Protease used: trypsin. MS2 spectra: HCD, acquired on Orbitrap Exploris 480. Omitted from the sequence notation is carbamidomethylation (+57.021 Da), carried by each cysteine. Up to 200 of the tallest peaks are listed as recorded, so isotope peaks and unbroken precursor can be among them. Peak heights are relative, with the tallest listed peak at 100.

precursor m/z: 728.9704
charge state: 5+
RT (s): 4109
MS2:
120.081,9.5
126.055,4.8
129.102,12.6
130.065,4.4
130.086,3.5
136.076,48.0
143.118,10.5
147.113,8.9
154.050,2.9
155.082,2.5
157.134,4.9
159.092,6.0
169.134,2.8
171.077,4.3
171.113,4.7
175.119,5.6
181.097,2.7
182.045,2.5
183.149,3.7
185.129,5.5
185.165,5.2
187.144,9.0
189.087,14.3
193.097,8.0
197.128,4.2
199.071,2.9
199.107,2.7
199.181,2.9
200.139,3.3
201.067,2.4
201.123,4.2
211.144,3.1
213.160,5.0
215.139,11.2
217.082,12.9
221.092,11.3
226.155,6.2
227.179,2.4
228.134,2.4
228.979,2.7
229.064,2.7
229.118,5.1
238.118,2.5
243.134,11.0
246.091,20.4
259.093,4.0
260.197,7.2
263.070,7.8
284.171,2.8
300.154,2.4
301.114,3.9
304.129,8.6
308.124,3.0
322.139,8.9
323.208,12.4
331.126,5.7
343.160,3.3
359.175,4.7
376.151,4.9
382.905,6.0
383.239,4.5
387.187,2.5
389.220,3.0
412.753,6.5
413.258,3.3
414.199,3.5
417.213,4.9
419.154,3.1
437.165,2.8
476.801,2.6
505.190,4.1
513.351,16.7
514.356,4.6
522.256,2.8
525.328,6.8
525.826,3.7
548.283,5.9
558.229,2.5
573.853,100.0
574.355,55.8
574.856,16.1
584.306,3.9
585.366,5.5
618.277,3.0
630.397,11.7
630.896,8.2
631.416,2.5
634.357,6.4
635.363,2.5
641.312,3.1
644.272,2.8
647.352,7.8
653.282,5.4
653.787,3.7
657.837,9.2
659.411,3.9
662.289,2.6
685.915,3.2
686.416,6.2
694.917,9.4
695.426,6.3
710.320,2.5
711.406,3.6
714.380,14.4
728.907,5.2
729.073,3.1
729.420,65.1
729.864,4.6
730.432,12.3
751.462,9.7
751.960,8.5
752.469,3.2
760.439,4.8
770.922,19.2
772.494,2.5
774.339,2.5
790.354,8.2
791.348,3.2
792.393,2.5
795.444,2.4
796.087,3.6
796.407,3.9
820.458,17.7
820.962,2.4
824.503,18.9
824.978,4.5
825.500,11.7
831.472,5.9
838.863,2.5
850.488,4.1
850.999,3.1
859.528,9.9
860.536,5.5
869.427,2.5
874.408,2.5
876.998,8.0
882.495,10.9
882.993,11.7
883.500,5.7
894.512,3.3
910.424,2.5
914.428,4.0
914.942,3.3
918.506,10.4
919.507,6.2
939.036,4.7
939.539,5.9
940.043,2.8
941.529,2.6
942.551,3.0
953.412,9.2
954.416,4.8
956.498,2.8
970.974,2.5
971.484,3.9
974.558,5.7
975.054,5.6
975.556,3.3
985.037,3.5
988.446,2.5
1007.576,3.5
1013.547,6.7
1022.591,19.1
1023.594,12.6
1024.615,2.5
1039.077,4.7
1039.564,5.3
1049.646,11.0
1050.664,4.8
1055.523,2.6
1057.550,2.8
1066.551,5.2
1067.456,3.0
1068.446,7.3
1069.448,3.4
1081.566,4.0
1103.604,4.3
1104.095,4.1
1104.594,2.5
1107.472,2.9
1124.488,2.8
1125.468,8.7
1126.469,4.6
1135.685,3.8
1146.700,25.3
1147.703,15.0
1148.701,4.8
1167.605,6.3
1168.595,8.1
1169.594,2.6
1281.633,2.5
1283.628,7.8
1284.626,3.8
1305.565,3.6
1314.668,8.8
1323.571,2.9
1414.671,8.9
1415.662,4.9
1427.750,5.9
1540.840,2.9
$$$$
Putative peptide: SENMK[+14.0157]WYNGPTLEEALDM[+15.9949]LEIPPKPVDKPLR (strong)
PTMs: methylation on K5 and oxidation on M18 | Elemental formula: C163H258N40O50S2 | Monoisotopic mass: 3639.8317 Da | Precursor error: -4.4 ppm | Cleavages seen: 21 of 30 | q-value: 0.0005 | Observed mass: 3639.816 Da
Peaks accounted for: 136.08 -> imm Y, 155.08 -> int. GP, 157.13 -> int. AL-CO, 159.09 -> imm W, 169.13 -> int. PV-CO, 171.11 -> int. PT-CO, 175.12 -> y1, 181.10 -> int. PT-H2O, 183.15 -> int. IP-CO, 185.13 -> int. AL, 187.14 -> int. TL-CO, 189.09 -> a2, 197.13 -> int. PV, 199.07 -> b2-H2O, 199.11 -> int. PT, 201.12 -> int. LD-CO, 211.14 -> int. IP, 215.14 -> int. TL, 217.08 -> b2, 226.16 -> int. PK, 229.12 -> int. LD, 243.13 -> int. LE, 246.09 -> int. NM, 259.09 -> int. EE, 263.07 -> int. DM[+15.9949], 300.15 -> int. ALD, 323.21 -> int. PPK, 331.13 -> b3, 376.15 -> int. LDM[+15.9949], 382.91 -> y10³⁺, 383.24 -> y10³⁺ 13C, 412.75 -> y7²⁺, 413.26 -> y7²⁺ 13C, 476.80 -> y8²⁺, 513.35 -> y4, 514.36 -> y4 13C, 525.33 -> y9²⁺, 525.83 -> y9²⁺ 13C, 573.85 -> y10²⁺, 574.36 -> y10²⁺ 13C, 574.86 -> y10²⁺ 13C2, 630.40 -> y11²⁺, 630.90 -> y11²⁺ 13C, 634.36 -> int. PPKPVD, 635.36 -> int. PPKPVD 13C, 641.31 -> int. PTLEEA, 653.28 -> b11-NH3²⁺, 653.79 -> b11-NH3²⁺ 13C, 685.92 -> y12-H2O²⁺, 694.92 -> y12²⁺, 695.43 -> y12²⁺ 13C, 751.46 -> y13²⁺, 751.96 -> y13²⁺ 13C, 774.34 -> b13-NH3²⁺, 790.35 -> b6, 824.50 -> y7, 824.98 -> y14²⁺, 825.50 -> y7 13C, 838.86 -> b14-NH3²⁺, 850.49 -> y15-CH4SO²⁺, 882.50 -> y15²⁺, 882.99 -> y15²⁺ 13C, 883.50 -> y15²⁺ 13C2, 939.04 -> y16²⁺, 939.54 -> y16²⁺ 13C, 940.04 -> y16²⁺ 13C2, 942.55 -> y17-CH4SO²⁺, 953.41 -> b7, 954.42 -> b7 13C, 974.56 -> y17²⁺, 975.05 -> y17²⁺ 13C, 975.56 -> y17²⁺ 13C2, 988.45 -> b17-NH3²⁺, 1039.08 -> y18²⁺, 1049.65 -> y9, 1067.46 -> b8, 1103.60 -> y19²⁺, 1124.49 -> b9, 1146.70 -> y10, 1147.70 -> y10 13C, 1148.70 -> y10 13C2, 1305.57 -> b11-NH3